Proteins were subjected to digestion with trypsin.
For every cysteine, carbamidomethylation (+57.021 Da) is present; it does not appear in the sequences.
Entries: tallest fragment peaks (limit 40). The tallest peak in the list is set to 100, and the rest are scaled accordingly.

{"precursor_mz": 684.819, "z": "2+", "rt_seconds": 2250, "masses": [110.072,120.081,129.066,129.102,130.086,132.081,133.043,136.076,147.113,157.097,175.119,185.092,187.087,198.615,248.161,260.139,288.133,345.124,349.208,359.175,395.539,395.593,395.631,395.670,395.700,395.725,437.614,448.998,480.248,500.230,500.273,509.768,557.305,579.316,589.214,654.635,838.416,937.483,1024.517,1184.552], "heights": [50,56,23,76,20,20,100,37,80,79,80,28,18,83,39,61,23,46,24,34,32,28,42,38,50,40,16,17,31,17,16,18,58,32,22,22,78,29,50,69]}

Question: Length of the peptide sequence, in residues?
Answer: Residue count: 12.

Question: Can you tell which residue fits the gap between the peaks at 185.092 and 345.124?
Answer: For a gap of 160.032, the match is cysteine (C) with carbamidomethylation, with residue mass 160.031.

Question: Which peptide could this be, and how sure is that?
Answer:
  SPCSVCVVMTTK (99%)

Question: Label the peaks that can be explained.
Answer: 147.113: y1 | 248.161: y2 | 349.208: y3 | 480.248: y4 | 579.316: y5 | 838.416: y7 | 937.483: y8 | 1024.517: y9 | 1184.552: y10 | 185.092: b2 | 345.124: b3 | 129.102: y1-H2O | 130.086: y1-NH3 | 157.097: a2 | 359.175: int(VCV) | 133.043: imm(C(cam))